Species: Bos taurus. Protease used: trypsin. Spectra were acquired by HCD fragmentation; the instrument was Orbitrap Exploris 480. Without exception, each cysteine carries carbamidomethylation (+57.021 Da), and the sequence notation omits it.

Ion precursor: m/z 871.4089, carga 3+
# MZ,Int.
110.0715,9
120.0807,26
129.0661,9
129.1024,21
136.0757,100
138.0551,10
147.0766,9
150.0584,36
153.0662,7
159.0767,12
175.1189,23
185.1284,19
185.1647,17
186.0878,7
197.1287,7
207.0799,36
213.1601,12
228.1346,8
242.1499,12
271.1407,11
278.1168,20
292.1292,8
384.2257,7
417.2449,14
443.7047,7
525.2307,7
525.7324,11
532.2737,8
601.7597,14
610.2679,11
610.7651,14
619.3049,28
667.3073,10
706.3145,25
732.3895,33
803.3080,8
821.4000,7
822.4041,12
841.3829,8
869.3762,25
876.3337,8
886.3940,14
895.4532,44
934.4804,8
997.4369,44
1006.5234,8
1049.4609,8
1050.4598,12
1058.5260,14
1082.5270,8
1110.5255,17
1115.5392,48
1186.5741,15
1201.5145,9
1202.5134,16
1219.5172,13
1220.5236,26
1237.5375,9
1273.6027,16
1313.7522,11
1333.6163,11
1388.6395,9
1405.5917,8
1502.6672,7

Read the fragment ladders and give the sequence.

Neutral precursor mass: 2611.205 Da, from m/z 871.4089 at charge 3+.

y series, C-terminal residue first, counted from water plus a proton (19.018):
y1 175.1189: +156.1011 = R
y3 417.2449: +242.1260 = tentatively E + L/I, or K + N, order unknown
y4 532.2737: +115.0288 = D
y5 619.3049: +87.0312 = S
y6 732.3895: +113.0846 = L/I
y7 895.4532: +163.0637 = Y
y8 1058.5260: +163.0728 = Y
y9 1115.5392: +57.0132 = G
y10 1186.5741: +71.0349 = A
y11 1273.6027: +87.0286 = S
y12 1388.6395: +115.0368 = D
y13 1502.6672: +114.0277 = N
Mass difference, last y ion to MH+: 1109.54 = a gap, not read here

b series | from N-terminus | start H+ (1.007):
b ion 706.3145: +705.3072 = a gap, not read here
b ion 869.3762: +163.0617 = Y
b ion 997.4369: +128.0607 = Q
b ion 1110.5255: +113.0886 = L/I

These singly charged ions give only part of the sequence: {705.3072}YQLNDSAGYYLSD{242.1260}R. Any L could be I.

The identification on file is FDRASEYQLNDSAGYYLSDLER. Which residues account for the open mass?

FDRASE weighs 705.308, for the gap of 705.3072.
LE weighs 242.127, for the gap of 242.1260.
Calculated mass 2611.183 Da; observed 2611.205 Da.

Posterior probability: 90%
Ions assigned: 120.08 imm F; 129.07 internal AG; 136.08 imm Y; 159.08 internal AS; 175.12 y1; 228.13 internal LN; 242.15 internal QL; 292.13 internal YQ; 417.24 y3; 532.27 y4; 619.30 y5; 706.31 b6; 732.39 y6; 841.38 a7; 869.38 b7; 895.45 y7; 997.44 b8; 1058.53 y8; 1082.53 a9; 1110.53 b9; 1115.54 y9; 1186.57 y10; 1273.60 y11; 1388.64 y12; 1502.67 y13